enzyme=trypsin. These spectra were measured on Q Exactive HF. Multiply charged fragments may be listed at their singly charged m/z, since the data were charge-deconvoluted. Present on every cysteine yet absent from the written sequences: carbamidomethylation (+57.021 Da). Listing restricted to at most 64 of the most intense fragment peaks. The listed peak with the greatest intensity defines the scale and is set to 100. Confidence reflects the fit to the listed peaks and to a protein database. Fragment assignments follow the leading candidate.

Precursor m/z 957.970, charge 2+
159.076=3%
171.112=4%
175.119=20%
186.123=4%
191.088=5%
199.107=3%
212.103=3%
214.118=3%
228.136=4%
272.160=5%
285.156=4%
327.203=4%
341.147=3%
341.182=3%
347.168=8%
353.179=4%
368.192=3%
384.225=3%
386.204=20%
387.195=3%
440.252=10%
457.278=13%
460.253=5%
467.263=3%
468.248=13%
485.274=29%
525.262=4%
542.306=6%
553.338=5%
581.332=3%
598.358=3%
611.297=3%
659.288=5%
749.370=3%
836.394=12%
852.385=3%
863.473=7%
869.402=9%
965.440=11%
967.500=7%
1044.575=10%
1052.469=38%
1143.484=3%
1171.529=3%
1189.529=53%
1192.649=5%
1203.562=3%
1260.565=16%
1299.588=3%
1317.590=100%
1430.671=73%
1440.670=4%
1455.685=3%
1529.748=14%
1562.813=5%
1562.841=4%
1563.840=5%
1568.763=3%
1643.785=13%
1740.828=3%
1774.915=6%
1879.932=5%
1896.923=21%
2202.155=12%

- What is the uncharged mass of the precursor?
  (m/z − 1.00728) × 2 = 1913.925 Da.

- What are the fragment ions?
    159.076 b2
  171.112 internal GL
  175.119 y1
  186.123 internal NV-CO
  214.118 internal NV
  228.136 internal LN
  272.160 b3
  285.156 internal GLN
  327.203 internal LNV
  347.168 y3
  368.192 b4-H2O
  384.225 internal GLNV
  386.204 b4
  457.278 a5
  460.253 y4
  467.263 b5-H2O
  468.248 b5-NH3
  485.274 b5
  581.332 b6-NH3
  598.358 b6
  749.370 y7
  836.394 y8
  863.473 b9
  965.440 y9
  1052.469 y10
  1171.529 y11-H2O
  1189.529 y11
  1260.565 y12
  1299.588 y13-H2O
  1317.590 y13
  1430.671 y14
  1455.685 b15
  1529.748 y15
  1643.785 y16
  1740.828 b18

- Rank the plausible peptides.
  TGLNVIGAHSESSAMIGDR
Certainty: high
Other candidates: none

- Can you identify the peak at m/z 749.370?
  The peak at m/z 749.370 comes from y7, that is, the last 7 residues (SAMIGDR), charge 1+.